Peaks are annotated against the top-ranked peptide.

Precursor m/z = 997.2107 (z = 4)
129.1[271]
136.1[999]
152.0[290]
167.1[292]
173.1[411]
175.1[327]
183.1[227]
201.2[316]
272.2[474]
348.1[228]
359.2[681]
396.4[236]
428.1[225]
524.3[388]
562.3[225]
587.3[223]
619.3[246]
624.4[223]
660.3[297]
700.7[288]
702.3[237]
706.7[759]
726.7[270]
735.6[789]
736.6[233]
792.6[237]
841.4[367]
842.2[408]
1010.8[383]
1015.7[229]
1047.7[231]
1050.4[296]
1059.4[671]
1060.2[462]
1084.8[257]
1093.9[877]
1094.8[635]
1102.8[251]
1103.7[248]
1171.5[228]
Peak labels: no assignments
Likeliest peptide: unidentified
Neutral mass: 3984.814 Da

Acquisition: The sample originates from Mus musculus. Measured on Orbitrap Fusion Lumos. Low-resolution MS/MS; allow 0.5 m/z on fragment masses.